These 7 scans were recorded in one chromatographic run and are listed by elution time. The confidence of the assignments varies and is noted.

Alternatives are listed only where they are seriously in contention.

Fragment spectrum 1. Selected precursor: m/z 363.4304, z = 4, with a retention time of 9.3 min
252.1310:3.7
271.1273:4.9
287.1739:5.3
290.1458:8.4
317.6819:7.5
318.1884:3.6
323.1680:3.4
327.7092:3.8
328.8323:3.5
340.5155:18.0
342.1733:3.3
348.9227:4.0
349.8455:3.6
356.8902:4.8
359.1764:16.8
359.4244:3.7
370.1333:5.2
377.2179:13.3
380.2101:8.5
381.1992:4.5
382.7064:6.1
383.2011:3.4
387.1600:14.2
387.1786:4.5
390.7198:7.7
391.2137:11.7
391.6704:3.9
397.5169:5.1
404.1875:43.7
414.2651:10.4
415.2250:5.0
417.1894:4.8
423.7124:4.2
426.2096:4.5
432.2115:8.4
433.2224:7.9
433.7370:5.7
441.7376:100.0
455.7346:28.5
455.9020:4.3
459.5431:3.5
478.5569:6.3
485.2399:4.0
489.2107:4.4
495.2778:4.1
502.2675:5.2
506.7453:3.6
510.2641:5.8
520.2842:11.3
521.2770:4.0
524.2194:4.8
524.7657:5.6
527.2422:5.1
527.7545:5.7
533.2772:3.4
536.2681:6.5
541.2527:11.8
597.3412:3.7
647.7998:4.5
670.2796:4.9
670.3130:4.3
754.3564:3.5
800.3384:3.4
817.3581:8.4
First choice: RSHRPFEHNDR
ID confidence: firm, 99%
Fragment annotation: y4^2 271.13, y2 290.15, b5^2 317.68, b8^3 349.85, parent-NH3^4 359.18, parent-NH3^4 13C 359.42, b3 381.20, b6-NH3^2 382.71, y3-NH3 387.16, b6^2 391.21, y3 404.19, y10^3 432.21, b7^2 455.73, y4-NH3 524.22, y8-NH3^2 527.24, y4 541.25, y10^2 647.80, y6-NH3 800.34, y6 817.36

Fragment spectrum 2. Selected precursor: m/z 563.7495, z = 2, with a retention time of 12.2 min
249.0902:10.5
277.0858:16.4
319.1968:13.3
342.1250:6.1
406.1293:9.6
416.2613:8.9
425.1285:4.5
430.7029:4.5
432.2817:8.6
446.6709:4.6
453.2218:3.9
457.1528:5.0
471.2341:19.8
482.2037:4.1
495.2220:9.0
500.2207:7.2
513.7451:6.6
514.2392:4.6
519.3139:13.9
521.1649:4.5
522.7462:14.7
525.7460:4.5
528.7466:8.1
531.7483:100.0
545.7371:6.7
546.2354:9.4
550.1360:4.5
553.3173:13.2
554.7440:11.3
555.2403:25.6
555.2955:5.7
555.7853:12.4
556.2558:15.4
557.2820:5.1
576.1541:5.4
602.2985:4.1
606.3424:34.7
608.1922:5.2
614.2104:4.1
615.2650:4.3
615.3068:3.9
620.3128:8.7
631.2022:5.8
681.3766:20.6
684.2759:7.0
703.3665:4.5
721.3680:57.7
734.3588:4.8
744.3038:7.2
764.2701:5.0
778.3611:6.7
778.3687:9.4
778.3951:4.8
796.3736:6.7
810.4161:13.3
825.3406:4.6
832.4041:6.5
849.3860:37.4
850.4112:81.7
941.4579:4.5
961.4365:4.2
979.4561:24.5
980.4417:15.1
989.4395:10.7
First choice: M(ox)EEDSSLTAK
ID confidence: firm, 99%
Fragment annotation: a2 249.09, b2 277.09, y3 319.20, b3 406.13, y4 432.28, y5 519.31, b4 521.16, parent-CH4SO^2 531.75, parent-H2O^2 554.74, parent-NH3^2 555.24, y6 606.34, b5 608.19, y7-H2O 703.37, y7 721.37, b7-CH4SO 744.30, y8-H2O 832.40, y8 850.41, y9-H2O 961.44, y9 979.46
Probably mixed in: ADMEQHIQR (2+), giving y3 416.26, y4 553.32, y5 681.38, y6 810.42, y7 941.46

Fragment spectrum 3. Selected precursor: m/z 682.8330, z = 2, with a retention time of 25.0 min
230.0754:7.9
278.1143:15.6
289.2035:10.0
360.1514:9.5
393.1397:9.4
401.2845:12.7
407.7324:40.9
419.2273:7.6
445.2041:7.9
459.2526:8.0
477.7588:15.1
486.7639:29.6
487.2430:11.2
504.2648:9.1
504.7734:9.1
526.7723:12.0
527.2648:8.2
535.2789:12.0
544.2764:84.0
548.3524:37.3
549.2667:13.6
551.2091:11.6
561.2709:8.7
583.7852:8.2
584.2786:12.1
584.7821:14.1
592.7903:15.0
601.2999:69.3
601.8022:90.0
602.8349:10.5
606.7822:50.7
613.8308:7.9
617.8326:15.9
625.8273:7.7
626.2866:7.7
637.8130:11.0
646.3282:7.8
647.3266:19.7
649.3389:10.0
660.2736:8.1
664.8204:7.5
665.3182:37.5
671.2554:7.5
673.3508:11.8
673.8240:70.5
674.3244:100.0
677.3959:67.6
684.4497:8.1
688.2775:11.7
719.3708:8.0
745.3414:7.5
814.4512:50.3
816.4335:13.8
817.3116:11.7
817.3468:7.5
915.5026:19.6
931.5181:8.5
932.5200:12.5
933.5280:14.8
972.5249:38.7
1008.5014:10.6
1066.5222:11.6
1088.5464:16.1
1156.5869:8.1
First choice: YNDGTHEFILR
ID confidence: firm, 99%
Fragment annotation: int. ND 230.08, b2 278.11, b3 393.14, y3 401.28, y6^2 407.73, y8-H2O^2 477.76, y8^2 486.76, y9-H2O^2 535.28, y9^2 544.28, y4 548.35, b5 551.21, y10-NH3^2 592.79, y10^2 601.30, y10^2 13C 601.80, a6 660.27, parent-H2O^2 673.82, parent-NH3^2 674.32, y5 677.40, b6 688.28, y6 814.45, b7 817.31, y7 915.50, y8 972.52

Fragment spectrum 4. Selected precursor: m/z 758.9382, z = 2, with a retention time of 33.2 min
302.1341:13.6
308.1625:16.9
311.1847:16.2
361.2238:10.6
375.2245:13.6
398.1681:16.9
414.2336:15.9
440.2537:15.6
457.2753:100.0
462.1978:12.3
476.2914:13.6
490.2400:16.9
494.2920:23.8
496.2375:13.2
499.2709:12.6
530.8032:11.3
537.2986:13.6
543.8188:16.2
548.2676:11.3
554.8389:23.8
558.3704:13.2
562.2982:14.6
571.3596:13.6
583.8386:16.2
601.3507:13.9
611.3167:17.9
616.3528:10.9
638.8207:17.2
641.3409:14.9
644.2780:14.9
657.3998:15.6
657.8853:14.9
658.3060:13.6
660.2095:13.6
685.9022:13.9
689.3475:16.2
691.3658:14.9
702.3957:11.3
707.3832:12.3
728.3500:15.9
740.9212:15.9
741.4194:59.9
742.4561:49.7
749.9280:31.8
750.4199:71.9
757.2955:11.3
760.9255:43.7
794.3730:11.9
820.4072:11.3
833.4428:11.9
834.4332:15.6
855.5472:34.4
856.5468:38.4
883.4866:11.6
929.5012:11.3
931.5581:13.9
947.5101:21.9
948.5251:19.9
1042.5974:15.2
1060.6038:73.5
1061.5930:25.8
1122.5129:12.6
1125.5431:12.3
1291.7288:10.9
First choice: KVGETAFTILPNVK
ID confidence: good, 90%
Fragment annotation: int. ETA 302.13, b4 414.23, y4-NH3 440.25, y4 457.28, b10^2 530.80, parent-H2O^2 749.93, parent-NH3^2 750.42, b8 834.43, b9-H2O 929.50, y8 931.56, b9 947.51, b10-H2O 1042.60, b10 1060.60

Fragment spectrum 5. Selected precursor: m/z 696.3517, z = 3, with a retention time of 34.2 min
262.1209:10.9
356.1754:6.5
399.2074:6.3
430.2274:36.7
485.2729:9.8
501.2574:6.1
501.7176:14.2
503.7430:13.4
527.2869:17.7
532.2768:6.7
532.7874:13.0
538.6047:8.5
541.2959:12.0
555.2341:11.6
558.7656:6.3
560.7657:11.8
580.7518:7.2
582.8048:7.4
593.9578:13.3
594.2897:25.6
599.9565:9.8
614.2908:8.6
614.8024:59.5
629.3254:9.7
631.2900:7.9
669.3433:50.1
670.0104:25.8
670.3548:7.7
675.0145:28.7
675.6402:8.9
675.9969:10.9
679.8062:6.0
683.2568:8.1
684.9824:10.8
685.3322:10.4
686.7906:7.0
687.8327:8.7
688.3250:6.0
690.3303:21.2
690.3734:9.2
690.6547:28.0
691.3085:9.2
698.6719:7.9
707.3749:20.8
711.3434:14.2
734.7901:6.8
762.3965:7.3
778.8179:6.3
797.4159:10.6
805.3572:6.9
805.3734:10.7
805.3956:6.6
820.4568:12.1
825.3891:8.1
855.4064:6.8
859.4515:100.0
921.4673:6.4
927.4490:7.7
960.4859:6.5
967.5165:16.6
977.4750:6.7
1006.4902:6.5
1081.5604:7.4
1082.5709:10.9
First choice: LLHDDLLFNM(ox)PDGQTITK
ID confidence: fair, 75%
Lower-ranked matches: ILHDDLLFNM(ox)PDGQTITK - speculative, 10%
The sequence fits with Ile and with Leu.
Fragment annotation, taking the likeliest candidate: y8^2 430.23, y9^2 503.74, b9-H2O^2 532.28, b9^2 541.30, y10^2 560.77, b5 594.29, b10^2 614.80, parent-CH4SO^3 675.01, b6 707.37, y7 762.40, b7 820.46, b15-NH3^2 855.41, y8 859.45, b8 967.52, y9 1006.49, b9 1081.56

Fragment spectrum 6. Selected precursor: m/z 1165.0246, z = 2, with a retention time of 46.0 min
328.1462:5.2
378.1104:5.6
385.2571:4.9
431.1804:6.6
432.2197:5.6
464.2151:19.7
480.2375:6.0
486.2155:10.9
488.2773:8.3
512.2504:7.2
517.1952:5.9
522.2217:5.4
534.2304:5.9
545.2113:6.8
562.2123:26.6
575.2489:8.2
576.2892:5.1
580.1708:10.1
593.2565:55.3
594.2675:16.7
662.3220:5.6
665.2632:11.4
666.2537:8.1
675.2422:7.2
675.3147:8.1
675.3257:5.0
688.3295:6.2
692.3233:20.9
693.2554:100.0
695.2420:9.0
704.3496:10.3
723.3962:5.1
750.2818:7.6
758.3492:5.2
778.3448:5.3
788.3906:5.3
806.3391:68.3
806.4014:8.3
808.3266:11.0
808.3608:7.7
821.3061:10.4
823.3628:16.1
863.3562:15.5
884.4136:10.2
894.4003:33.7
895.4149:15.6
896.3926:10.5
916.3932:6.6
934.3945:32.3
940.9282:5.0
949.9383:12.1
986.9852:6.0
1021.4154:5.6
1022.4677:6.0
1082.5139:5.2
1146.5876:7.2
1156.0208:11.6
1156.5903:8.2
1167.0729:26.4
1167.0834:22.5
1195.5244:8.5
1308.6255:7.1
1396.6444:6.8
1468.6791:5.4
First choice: SDIDMMIGASLDSVAMVEGEMK
ID confidence: firm, 99%
Fragment annotation: int. DMM 378.11, b4 431.18, y4 464.22, b5 562.21, y5-H2O 575.25, y5 593.26, a6 665.26, b6-H2O 675.24, y6 692.32, b6 693.26, a7 778.34, b7 806.34, y7 823.36, b8 863.36, y17^2 884.41, y8 894.40, b9-H2O 916.39, b9 934.39, y18-H2O^2 940.93, y18^2 949.94, b10 1021.42, parent-H2O^2 1156.02, y11 1195.52, y12 1308.63

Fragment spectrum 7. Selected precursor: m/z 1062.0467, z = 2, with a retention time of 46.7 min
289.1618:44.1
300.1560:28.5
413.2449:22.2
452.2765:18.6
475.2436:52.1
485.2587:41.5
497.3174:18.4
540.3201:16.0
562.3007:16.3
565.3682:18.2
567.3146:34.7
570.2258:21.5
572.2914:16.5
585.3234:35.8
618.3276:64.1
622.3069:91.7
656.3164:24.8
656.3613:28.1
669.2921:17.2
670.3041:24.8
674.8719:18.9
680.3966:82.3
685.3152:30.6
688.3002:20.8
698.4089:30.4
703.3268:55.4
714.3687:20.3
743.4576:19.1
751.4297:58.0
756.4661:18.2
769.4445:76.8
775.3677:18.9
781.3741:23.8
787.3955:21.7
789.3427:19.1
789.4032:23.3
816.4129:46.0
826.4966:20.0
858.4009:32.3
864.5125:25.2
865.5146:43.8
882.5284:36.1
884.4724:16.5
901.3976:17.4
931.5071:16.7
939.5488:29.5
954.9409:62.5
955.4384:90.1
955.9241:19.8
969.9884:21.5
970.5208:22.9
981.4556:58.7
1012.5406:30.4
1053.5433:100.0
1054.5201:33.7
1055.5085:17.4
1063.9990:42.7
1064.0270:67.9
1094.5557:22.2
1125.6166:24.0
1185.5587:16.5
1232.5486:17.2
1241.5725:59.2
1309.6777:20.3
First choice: LALDATIALGGENYVFWGGR
ID confidence: firm, 99%
Protein match: Xylose isomerase (xylA, A0A444VT62)
Fragment annotation: y3 289.16, int. ALD 300.16, y4 475.24, b6-H2O 567.31, b6 585.32, y5 622.31, b7-H2O 680.40, b7 698.41, b8-H2O 751.43, b8 769.44, b9-H2O 864.51, b9 882.53, b10 939.55, y18^2 969.99, y8-NH3 981.46, parent-NH3^2 1053.54, b12 1125.62, y11 1241.57

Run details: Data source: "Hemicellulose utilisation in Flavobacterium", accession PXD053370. Species of origin: Flavobacterium sp. F52. Sample details: strain: DSM2064 (UW101); material: whole cells; medium: minimal A medium with xyloglucan. The proteins were cleaved with trypsin. What were the spectra measured on? Orbitrap Fusion.